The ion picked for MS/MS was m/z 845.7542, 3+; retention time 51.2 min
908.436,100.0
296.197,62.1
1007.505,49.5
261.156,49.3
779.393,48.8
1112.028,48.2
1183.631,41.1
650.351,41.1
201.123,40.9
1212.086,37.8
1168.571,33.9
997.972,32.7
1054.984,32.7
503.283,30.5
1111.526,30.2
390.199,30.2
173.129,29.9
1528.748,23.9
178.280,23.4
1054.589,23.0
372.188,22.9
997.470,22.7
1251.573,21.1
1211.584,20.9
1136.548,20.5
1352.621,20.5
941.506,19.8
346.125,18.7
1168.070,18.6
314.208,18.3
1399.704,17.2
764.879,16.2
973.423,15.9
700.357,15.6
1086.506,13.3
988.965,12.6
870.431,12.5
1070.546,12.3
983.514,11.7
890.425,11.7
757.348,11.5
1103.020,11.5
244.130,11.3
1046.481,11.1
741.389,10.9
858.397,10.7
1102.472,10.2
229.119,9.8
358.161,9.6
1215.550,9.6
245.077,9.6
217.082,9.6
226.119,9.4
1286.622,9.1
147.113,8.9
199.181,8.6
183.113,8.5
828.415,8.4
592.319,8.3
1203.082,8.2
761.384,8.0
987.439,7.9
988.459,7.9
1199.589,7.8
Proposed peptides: {"LSLLDQRDLETDEVEEFLENK": "99%"}
Precursor mass error: +0.8 ppm | Bonds covered: 18 of 20 | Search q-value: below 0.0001 | Protein's organism: Homo sapiens | Precursor neutral mass: 2534.241 Da
Matched peaks: 147.113 is y1, 173.129 is a2, 183.113 is b2-H2O, 201.123 is b2, 217.082 is TD internal, 229.119 is LD internal, 244.130 is y2-NH3, 245.077 is DE internal, 261.156 is y2, 296.197 is b3-H2O, 314.208 is b3, 346.125 is ETD internal, 358.161 is DLE internal, 372.188 is y3-H2O, 390.199 is y3, 503.283 is y4, 592.319 is b10++, 650.351 is y5, 700.357 is b12++, 761.384 is y6-H2O, 764.879 is b13++, 779.393 is y6, 890.425 is y7-H2O, 908.436 is y7, 941.506 is b8, 988.459 is y16-H2O++, 988.965 is y16-NH3++, 997.470 is y16++, 997.972 is y16++ iso1, 1007.505 is y8, 1046.481 is y17-NH3++, 1054.589 is b9, 1054.984 is y17++, 1103.020 is y18-NH3++, 1111.526 is y18++, 1112.028 is y18++ iso1, 1136.548 is y9, 1168.070 is y19++, 1168.571 is y19++ iso1, 1183.631 is b10, 1203.082 is y20-NH3++, 1211.584 is y20++, 1212.086 is y20++ iso1, 1251.573 is y10, 1352.621 is y11, 1399.704 is b12, 1528.748 is b13

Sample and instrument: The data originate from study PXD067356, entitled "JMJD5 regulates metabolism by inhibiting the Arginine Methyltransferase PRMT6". The study covers Homo sapiens and Mus musculus. Recorded for this sample: genotype: JMJD5 wild type. The digest was prepared with trypsin. MS/MS on Orbitrap Fusion Lumos, fragmentation by HCD.